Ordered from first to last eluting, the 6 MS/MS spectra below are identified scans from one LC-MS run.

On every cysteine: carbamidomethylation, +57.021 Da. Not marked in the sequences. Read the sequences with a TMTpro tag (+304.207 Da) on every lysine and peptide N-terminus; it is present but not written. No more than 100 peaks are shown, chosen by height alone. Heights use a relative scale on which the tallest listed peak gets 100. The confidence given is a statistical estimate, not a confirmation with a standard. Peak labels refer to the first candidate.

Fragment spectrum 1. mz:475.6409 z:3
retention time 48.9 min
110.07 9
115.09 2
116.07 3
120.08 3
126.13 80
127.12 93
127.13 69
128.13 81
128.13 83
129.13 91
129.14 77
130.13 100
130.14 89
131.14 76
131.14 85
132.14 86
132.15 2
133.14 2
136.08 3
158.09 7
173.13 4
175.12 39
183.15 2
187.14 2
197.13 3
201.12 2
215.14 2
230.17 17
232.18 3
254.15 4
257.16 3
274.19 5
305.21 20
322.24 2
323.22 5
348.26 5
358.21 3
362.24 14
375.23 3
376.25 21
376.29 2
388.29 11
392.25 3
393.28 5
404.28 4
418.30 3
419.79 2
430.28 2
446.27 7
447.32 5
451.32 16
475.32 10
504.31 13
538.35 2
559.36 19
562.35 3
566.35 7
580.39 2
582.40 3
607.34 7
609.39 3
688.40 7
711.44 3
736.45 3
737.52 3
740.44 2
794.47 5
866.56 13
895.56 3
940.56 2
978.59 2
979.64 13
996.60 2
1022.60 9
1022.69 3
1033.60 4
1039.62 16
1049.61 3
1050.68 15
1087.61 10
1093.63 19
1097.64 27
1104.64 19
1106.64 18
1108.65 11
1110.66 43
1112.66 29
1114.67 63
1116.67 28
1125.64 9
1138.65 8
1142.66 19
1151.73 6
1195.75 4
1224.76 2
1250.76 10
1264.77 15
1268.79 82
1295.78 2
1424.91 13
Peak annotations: y1 +R at 175.12, y2 +V at 274.19, y3 +T at 375.23, y4 +A at 446.27, y5 +L at 559.36, y6 +E at 688.40, b1 +K at 737.52, b2 +E at 866.56, b3 +L at 979.64, b4 +A at 1050.68, b5 +T at 1151.73, y1-NH3 at 158.09, y2-NH3 at 257.16, y3-NH3 at 358.21, a4 at 1022.69, precursor at 1424.91, whole tag at 305.21, tag reporter at 126.13, tag reporter at 127.12, tag reporter at 127.13, tag reporter at 128.13, tag reporter at 128.13, tag reporter at 129.13, tag reporter at 129.14, tag reporter at 130.13, tag reporter at 130.14, tag reporter at 131.14, tag reporter at 131.14, tag reporter at 132.14, tag reporter at 132.15, tag reporter at 133.14
Match: KELATVR [99%]
Intensity explained: 64%

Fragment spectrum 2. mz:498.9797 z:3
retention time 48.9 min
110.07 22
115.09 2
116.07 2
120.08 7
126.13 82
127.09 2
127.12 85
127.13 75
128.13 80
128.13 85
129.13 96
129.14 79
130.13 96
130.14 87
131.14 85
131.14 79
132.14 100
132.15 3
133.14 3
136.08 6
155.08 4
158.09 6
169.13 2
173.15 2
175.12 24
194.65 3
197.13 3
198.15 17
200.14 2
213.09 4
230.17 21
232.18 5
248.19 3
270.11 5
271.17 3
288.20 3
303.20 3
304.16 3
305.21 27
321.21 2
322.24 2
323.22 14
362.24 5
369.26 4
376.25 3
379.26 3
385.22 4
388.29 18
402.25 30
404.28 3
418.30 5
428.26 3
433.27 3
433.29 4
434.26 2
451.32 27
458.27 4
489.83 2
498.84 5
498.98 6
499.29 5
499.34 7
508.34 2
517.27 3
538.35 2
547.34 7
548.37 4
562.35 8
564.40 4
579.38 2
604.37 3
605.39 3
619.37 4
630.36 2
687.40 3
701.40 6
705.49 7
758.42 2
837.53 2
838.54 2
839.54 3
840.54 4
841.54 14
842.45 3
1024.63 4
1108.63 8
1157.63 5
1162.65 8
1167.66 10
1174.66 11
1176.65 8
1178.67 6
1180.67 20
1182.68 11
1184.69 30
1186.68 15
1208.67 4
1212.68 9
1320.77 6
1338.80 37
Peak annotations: y1 +R at 175.12, y2 +L at 288.20, y3 +N at 402.25, y4 +D at 517.27, y5 +I at 630.36, y6 +Q at 758.42, b1(2+) +K at 369.26, b2(2+) +Q at 433.29, b3(2+) +I at 489.83, b4(2+) +D at 547.34, b5(2+) +N at 604.37, y1-NH3 at 158.09, y2-NH3 at 271.17, y3-NH3 at 385.22, precursor(3+) at 498.98, whole tag at 305.21, tag reporter at 126.13, tag reporter at 127.12, tag reporter at 127.13, tag reporter at 128.13, tag reporter at 128.13, tag reporter at 129.13, tag reporter at 129.14, tag reporter at 130.13, tag reporter at 130.14, tag reporter at 131.14, tag reporter at 131.14, tag reporter at 132.14, tag reporter at 132.15, tag reporter at 133.14
Match: KQIDNLR [99%]
Intensity explained: 70%

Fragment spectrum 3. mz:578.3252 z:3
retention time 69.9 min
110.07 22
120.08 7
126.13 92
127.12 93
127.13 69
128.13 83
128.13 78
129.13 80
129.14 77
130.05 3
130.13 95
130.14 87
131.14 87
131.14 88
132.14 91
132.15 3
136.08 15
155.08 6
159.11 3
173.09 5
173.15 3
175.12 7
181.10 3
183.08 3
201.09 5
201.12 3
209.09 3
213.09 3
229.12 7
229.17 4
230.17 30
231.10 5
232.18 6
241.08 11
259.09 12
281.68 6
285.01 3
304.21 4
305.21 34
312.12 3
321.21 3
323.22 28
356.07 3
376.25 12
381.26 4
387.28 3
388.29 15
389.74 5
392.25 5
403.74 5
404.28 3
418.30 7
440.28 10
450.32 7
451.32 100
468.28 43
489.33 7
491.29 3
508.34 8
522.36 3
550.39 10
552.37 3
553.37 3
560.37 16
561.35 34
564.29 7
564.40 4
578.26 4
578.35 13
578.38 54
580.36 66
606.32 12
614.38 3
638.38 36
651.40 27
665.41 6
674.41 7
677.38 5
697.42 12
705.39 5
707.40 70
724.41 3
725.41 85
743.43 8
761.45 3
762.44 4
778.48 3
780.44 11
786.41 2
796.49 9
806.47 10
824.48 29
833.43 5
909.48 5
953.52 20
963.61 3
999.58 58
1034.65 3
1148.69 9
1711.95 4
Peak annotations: y1 +K at 451.32, y2 +E at 580.36, y3 +A at 651.40, y4 +E at 780.44, y5 +E at 909.48, b1 +Y at 468.28, b3 +IG at 638.38, b4 +S at 725.41, b5 +V at 824.48, b6 +E at 953.52, y2-H2O(2+) at 281.68, y4-H2O at 762.44, b4-H2O at 707.40, b5-H2O at 806.47, a1 at 440.28, a2 at 553.37, a4 at 697.42, a5 at 796.49, int EA-CO at 173.09, int EA-H2O at 183.08, int EA at 201.09, int VE-CO at 201.12, int VE at 229.12, int EE-CO at 231.10, int EE-H2O at 241.08, int EE at 259.09, immonium Y at 136.08, whole tag at 305.21, tag reporter at 126.13, tag reporter at 127.12, tag reporter at 127.13, tag reporter at 128.13, tag reporter at 128.13, tag reporter at 129.13, tag reporter at 129.14, tag reporter at 130.13, tag reporter at 130.14, tag reporter at 131.14, tag reporter at 131.14, tag reporter at 132.14, tag reporter at 132.15
Match: YIGSVEEAEK [99%]
Intensity explained: 76%

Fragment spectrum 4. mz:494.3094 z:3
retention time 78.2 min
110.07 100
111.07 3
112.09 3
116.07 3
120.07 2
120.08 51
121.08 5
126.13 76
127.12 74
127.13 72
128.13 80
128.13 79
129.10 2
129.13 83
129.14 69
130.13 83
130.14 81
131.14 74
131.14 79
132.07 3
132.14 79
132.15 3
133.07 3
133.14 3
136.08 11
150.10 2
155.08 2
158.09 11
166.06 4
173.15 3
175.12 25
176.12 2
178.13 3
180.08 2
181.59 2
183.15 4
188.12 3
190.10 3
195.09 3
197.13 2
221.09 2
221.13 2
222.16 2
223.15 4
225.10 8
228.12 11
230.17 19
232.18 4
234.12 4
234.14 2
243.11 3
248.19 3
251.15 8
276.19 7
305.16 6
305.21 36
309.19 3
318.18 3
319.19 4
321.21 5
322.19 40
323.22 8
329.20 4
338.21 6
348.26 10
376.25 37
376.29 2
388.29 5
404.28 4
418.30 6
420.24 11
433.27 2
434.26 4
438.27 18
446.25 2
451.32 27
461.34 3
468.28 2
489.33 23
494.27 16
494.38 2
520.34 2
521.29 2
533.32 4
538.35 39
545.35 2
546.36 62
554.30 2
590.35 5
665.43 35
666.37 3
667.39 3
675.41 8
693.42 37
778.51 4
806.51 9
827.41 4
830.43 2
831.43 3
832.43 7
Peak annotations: y1 +K at 451.32, y2 +S at 538.35, y3 +H at 675.41, y3(2+) at 338.21, b1 +A at 376.25, b2 +L at 489.33, b3 +G at 546.36, b4 +F at 693.42, b5 +L at 806.51, y2-H2O at 520.34, y3-H2O(2+) at 329.20, a1 at 348.26, a2 at 461.34, a4 at 665.43, a5 at 778.51, int LH-CO at 223.15, int HS at 225.10, int LH at 251.15, int LGF at 318.18, immonium H at 110.07, immonium F at 120.08, whole tag at 305.21, tag reporter at 126.13, tag reporter at 127.12, tag reporter at 127.13, tag reporter at 128.13, tag reporter at 128.13, tag reporter at 129.13, tag reporter at 129.14, tag reporter at 130.13, tag reporter at 130.14, tag reporter at 131.14, tag reporter at 131.14, tag reporter at 132.14, tag reporter at 132.15, tag reporter at 133.14, immonium H+i at 111.07, immonium F+i at 121.08
Match: ALGFLHSK [99%]
Intensity explained: 81%

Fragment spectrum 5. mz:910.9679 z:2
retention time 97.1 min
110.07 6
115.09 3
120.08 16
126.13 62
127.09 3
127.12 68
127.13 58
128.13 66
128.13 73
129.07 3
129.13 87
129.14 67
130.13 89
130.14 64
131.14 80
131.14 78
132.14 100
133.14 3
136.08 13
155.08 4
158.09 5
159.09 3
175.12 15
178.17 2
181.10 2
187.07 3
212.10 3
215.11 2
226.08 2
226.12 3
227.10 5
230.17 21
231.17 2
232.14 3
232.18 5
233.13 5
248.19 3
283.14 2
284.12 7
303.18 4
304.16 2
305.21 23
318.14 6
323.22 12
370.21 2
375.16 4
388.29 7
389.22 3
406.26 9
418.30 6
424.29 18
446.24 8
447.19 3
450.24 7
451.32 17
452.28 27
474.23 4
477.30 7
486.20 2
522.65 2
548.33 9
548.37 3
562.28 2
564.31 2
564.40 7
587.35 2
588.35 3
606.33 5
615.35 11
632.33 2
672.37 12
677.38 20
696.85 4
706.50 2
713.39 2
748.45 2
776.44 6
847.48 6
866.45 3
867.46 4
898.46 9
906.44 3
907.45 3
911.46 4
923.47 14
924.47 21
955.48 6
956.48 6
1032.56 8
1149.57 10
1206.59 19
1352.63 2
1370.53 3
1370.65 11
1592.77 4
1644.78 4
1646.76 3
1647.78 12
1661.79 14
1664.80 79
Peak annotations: y1 +R at 175.12, y2 +G at 232.14, y3 +A at 303.18, y4 +F at 450.24, y6 +GV at 606.33, y8 +PY at 866.45, y9 +G at 923.47, y11 +PE at 1149.57, y12 +G at 1206.59, b1 +F at 452.28, b2 +Y at 615.35, b3 +G at 672.37, b5 +PE at 898.46, b6 +G at 955.48, y1-NH3 at 158.09, y2-NH3 at 215.11, y9-NH3 at 906.44, y13-NH3 at 1352.63, a1 at 424.29, a2 at 587.35, int GPE at 284.12, int GVF at 304.16, int YGP at 318.14, int GPYG at 375.16, int YGPE at 447.19, immonium F at 120.08, immonium Y at 136.08, whole tag at 305.21, tag reporter at 126.13, tag reporter at 127.12, tag reporter at 127.13, tag reporter at 128.13, tag reporter at 128.13, tag reporter at 129.13, tag reporter at 129.14, tag reporter at 130.13, tag reporter at 130.14, tag reporter at 131.14, tag reporter at 131.14, tag reporter at 132.14, tag reporter at 133.14, y9-NH3+i at 907.45, b6+i at 956.48
Match: FYGPEGPYGVFAGR [99%]
Intensity explained: 74%

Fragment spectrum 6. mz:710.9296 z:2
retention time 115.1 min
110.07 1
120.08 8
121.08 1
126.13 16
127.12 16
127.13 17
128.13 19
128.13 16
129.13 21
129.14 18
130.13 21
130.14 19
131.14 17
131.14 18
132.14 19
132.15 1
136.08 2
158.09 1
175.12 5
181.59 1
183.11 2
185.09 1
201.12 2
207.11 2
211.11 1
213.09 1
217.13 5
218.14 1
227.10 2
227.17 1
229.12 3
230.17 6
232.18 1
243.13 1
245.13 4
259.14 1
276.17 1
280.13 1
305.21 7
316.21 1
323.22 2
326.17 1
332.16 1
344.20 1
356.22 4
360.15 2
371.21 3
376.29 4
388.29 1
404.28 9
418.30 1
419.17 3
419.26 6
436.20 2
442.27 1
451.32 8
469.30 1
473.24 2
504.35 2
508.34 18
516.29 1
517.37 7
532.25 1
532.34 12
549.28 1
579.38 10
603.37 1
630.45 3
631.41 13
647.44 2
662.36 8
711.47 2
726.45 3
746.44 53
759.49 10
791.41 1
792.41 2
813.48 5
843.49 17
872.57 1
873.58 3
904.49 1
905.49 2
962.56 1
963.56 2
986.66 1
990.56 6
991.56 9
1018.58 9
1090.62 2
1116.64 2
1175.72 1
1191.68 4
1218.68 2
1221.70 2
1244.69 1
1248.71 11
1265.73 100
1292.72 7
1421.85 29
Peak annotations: y1 +R at 175.12, y2 +T at 276.17, y3 +C at 436.20, y4 +L at 549.28, y5 +I at 662.36, y6 +E at 791.41, y7 +I at 904.49, b1 +V at 404.28, b2 +L at 517.37, b3 +I at 630.45, b4 +E at 759.49, b5 +I at 872.57, y1-NH3 at 158.09, y2-NH3 at 259.14, y3-NH3 at 419.17, y4-NH3 at 532.25, a1 at 376.29, whole tag at 305.21, tag reporter at 126.13, tag reporter at 127.12, tag reporter at 127.13, tag reporter at 128.13, tag reporter at 128.13, tag reporter at 129.13, tag reporter at 129.14, tag reporter at 130.13, tag reporter at 130.14, tag reporter at 131.14, tag reporter at 131.14, tag reporter at 132.14, tag reporter at 132.15
Match: VLIEILCTR [90%]
Intensity explained: 41%
Likely interfering peptide: NLVDPFVEVSFAGK, 3+, precursor 710.74. Ions: y1 at 451.32, y2 at 508.34, b2 at 532.34, y3 at 579.38, b3 at 631.41, y4 at 726.45, b4 at 746.44, y5 at 813.48, b5 at 843.49, b6 at 990.56

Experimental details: Origin (species): Mus musculus. Sample details: material: chondrocytes; extract: total protein (unenriched); fraction: 11. The digestion used trypsin. Measured on Orbitrap Fusion Lumos.